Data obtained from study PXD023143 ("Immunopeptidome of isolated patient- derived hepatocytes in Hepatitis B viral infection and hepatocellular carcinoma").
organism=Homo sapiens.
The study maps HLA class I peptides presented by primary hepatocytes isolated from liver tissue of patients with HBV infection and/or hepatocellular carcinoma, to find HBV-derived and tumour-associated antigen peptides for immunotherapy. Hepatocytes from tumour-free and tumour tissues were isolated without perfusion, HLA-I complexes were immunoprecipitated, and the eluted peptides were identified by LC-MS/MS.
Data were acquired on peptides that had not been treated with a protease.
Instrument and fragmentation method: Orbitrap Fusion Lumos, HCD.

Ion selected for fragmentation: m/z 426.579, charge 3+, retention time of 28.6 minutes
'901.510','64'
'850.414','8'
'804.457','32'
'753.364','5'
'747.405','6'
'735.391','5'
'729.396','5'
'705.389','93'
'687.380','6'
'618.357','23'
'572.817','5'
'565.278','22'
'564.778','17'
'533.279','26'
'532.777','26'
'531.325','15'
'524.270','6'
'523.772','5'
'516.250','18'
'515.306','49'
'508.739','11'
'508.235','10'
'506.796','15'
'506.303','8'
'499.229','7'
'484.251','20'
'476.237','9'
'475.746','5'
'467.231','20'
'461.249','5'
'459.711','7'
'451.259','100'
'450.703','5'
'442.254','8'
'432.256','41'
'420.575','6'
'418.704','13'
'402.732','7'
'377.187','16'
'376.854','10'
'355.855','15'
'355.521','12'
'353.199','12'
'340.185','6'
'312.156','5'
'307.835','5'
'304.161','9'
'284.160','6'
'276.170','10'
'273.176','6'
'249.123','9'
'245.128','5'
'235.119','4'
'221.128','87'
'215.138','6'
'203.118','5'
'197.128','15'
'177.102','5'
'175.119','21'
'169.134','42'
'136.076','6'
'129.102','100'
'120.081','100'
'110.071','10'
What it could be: {"TFKPVSSVKER": 0.99}
Bonds covered: 9 of 10; Organism: Homo sapiens; Observed mass: 1276.715 Da; Order taken from the database: T1-F2
Fragment assignments:
'901.510','64' <y8>
'850.414','8' <?>
'804.457','32' <y7>
'753.364','5' <?>
'747.405','6' <b7>
'735.391','5' <?>
'729.396','5' <b7-H2O>
'705.389','93' <y6>
'687.380','6' <y6-H2O>
'618.357','23' <y5>
'572.817','5' <?>
'565.278','22' <?>
'564.778','17' <?>
'533.279','26' <?>
'532.777','26' <?>
'531.325','15' <y4>
'524.270','6' <?>
'523.772','5' <?>
'516.250','18' <?>
'515.306','49' <y9++>
'508.739','11' <?>
'508.235','10' <?>
'506.796','15' <y9-NH3++>
'506.303','8' <y9-H2O++>
'499.229','7' <?>
'484.251','20' <?>
'476.237','9' <?>
'475.746','5' <?>
'467.231','20' <?>
'461.249','5' <?>
'459.711','7' <?>
'451.259','100' <y8++>
'450.703','5' <?>
'442.254','8' <y8-H2O++>
'432.256','41' <y3>
'420.575','6' <p-H2O+++>
'418.704','13' <?>
'402.732','7' <y7++>
'377.187','16' <?>
'376.854','10' <?>
'355.855','15' <?>
'355.521','12' <?>
'353.199','12' <y6++>
'340.185','6' <?>
'312.156','5' <?>
'307.835','5' <?>
'304.161','9' <y2>
'284.160','6' <int PVS>
'276.170','10' <int FK>
'273.176','6' <?>
'249.123','9' <b2>
'245.128','5' <?>
'235.119','4' <?>
'221.128','87' <a2>
'215.138','6' <?>
'203.118','5' <?>
'197.128','15' <int PV>
'177.102','5' <?>
'175.119','21' <y1>
'169.134','42' <int PV-CO>
'136.076','6' <?>
'129.102','100' <?>
'120.081','100' <F immonium>
'110.071','10' <?>